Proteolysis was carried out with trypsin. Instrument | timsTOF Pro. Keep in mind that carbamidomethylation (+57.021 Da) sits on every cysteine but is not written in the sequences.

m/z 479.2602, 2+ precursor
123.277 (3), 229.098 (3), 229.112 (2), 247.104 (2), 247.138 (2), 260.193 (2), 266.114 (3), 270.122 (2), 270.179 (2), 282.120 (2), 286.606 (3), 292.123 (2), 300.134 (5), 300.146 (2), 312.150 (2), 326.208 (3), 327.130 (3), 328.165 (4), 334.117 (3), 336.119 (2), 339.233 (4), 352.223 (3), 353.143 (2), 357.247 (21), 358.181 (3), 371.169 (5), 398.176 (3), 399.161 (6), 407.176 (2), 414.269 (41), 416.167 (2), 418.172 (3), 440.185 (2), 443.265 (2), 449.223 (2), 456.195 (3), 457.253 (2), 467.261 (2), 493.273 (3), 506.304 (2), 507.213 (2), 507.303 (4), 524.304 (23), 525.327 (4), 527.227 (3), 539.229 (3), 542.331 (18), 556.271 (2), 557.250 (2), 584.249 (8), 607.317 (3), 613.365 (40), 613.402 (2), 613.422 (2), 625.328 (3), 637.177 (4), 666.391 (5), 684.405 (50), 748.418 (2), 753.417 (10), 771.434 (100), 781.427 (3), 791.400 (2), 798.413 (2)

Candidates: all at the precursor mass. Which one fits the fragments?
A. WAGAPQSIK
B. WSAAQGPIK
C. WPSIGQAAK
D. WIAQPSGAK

It is B, WSAAQGPIK.

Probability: 0.99
What each peak is: 260.193 -> y_2, 357.247 -> y_3, 398.176 -> b_4-H2O, 414.269 -> y_4, 527.227 -> b_5-NH3, 542.331 -> y_5, 584.249 -> b_6-NH3, 613.365 -> y_6, 684.405 -> y_7, 753.417 -> y_8-H2O, 771.434 -> y_8